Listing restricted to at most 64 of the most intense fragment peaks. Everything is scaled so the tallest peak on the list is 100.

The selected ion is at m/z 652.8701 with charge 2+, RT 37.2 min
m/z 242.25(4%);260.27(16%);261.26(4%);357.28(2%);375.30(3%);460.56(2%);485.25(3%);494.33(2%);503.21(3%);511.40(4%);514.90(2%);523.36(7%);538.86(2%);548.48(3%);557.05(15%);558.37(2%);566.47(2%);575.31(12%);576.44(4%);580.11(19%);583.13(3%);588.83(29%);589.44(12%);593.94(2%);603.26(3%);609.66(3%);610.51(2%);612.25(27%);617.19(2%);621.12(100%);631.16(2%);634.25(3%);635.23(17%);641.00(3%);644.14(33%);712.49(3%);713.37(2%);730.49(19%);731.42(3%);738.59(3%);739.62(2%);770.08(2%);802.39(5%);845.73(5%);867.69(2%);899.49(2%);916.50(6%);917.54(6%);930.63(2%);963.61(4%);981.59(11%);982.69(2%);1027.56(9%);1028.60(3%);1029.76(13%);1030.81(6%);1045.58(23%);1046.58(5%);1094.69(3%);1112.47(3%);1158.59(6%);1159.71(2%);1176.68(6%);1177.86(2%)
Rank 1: KM(+15.99)LADAGVKDLK
Confidence in the match: 0.99
Formula: C56H101N15O18S | Monoisotopic mass: 1303.7170 Da | Precursor error: +6.6 ppm | Bonds covered: 7 of 11 | Measured neutral mass: 1303.726 Da | Residues whose order the peaks leave open: A4-D5, A6-V8, L11-K12
What each peak is: y2-H2O at 242.25, y2 at 260.27, y3-H2O at 357.28, y3 at 375.30, y4-H2O at 485.25, y4 at 503.21, b5-NH3 at 558.37, b5 at 575.31, b5 isotope at 576.44, b11²⁺ or y11-H2O²⁺ at 580.11, y11²⁺ at 588.83, precursor-H2O²⁺ at 644.14, y7-H2O at 712.49, y7 at 730.49, y7 isotope at 731.42, b8 at 802.39, y9 at 916.50, b9 at 930.63, b10-H2O at 1027.56, y10 at 1029.76, y10 isotope at 1030.81, b10 at 1045.58, b10 isotope at 1046.58, y11 at 1176.68, y11 isotope at 1177.86

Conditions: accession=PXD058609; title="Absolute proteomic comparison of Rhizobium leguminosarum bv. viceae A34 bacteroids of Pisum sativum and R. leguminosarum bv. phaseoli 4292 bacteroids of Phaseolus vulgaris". Proteolytic enzyme: trypsin. Instrument used: LTQ Orbitrap. Fragmentation used: CID. MS2 resolution: low (0.5 m/z tolerance).